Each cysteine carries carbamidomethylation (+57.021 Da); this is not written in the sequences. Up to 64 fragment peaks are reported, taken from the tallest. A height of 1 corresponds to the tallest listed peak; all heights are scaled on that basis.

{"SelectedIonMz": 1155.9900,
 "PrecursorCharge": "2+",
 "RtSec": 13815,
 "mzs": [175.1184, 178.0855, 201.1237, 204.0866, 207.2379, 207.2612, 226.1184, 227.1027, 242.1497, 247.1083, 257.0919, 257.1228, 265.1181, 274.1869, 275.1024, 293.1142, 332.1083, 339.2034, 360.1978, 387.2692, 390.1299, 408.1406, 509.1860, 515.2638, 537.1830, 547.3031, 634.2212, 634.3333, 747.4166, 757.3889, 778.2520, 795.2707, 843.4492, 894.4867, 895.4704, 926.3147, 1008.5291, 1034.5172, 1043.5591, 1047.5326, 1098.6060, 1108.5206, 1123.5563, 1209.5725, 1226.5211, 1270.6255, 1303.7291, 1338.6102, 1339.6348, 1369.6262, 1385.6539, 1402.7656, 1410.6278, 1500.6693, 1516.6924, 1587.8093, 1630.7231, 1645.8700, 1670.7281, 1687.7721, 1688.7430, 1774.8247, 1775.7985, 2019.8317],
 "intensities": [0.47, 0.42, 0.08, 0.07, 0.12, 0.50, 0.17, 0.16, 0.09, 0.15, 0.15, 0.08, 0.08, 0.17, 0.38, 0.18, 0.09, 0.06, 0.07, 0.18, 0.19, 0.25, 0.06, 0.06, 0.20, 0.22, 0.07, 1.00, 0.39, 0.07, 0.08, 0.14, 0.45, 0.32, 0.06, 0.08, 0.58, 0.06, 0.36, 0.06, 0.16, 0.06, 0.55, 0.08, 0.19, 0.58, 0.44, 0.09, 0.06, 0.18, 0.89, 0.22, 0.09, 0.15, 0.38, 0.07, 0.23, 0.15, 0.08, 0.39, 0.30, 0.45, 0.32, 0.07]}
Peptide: [Acetyl]-YSDESGNMDFDNFISCLVR
Assignment confidence: 99%
Mods: acetylation on the N-terminus; Theoretical neutral mass: 2309.9569 Da; Error: +3.7 ppm; Intensity explained: 59%; From protein: Calpain small subunit 1 (CAPNS1, P04632); Residues: 217-235; Taxon: Homo sapiens; Order not fixed by the main ion series: Y1-S2
Fragment annotation: 634.3333 y5, 1385.6539 y11, 1270.6255 y10, 1008.5291 y8, 1123.5563 y9, 175.1184 y1, 178.0855 a1, 1687.7721 y14, 747.4166 y6, 275.1024 b2-H2O, 1516.6924 y12, 894.4867 y7, 408.1406 b3, 1630.7231 y13, 547.3031 y4, 537.1830 b4, 390.1299 b3-H2O, 293.1142 b2, 387.2692 y3, 274.1869 y2, 795.2707 b7, 332.1083 internal SDE, 926.3147 b8, 778.2520 b7-NH3, 1670.7281 y14-NH3, 201.1237 internal IS, 265.1181 a2, 509.1860 a4

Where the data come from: The sample under study is from Homo sapiens. Recorded for this sample: strain: OVISE; material: cultured cells; genotype: ARID1A mutant with tet-inducible wild-type ARID1A; treatment: vehicle (DMSO); time: 96 h; medium: RPMI 1640 with 10% fetal calf serum. The protease here was trypsin. MS2 fragmentation method: HCD.